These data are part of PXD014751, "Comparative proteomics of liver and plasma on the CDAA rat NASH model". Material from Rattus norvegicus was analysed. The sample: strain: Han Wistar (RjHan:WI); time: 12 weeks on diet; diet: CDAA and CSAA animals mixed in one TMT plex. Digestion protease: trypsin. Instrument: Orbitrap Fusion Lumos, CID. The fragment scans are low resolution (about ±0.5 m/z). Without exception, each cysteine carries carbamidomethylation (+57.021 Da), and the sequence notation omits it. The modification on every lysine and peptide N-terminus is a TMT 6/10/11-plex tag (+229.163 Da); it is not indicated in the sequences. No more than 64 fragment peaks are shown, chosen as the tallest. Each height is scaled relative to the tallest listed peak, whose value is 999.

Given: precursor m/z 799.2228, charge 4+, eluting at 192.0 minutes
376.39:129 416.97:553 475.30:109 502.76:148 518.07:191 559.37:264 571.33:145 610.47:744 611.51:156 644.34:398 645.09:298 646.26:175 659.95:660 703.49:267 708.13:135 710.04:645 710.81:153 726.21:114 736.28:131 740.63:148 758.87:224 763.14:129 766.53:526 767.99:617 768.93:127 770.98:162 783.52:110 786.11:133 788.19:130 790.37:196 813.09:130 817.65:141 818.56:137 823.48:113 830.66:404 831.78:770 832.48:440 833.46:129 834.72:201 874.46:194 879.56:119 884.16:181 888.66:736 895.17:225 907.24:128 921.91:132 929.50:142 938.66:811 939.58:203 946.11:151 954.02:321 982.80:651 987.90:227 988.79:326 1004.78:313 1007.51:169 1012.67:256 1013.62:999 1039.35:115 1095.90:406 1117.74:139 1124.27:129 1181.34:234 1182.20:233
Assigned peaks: 376.39 -> y1; 416.97 -> y3^2; 475.30 -> y2; 518.07 -> b6^2; 559.37 -> a1 or y6^2; 610.47 -> b8^2; 659.95 -> b9^2; 703.49 -> b10^2; 710.04 -> y9^2; 766.53 -> y10^2; 767.99 -> b11^2; 830.66 -> y11^2; 831.78 -> b12^2; 832.48 -> y3; 888.66 -> b13^2; 895.17 -> y12^2; 938.66 -> y13^2; 954.02 -> b14^2; 982.80 -> b15^2; 1004.78 -> y5; 1039.35 -> b16^2; 1095.90 -> b17^2; 1117.74 -> y6; 1124.27 -> y17^2 or b18^2; 1181.34 -> y19^2
What it could be:
- KFVGGSGQVSEQIMGLLGDKVK: 99%
PTMs: only the fixed ones
Elemental formula: C132[13C]16H249N31[15N]4O39S
Calculated mass: 3192.8716 Da
Explained intensity: 58%
Bond coverage: 15 of 21
Source protein: Amine oxidase [flavin-containing] A (Maoa, P21396)
Protein's organism: Rattus norvegicus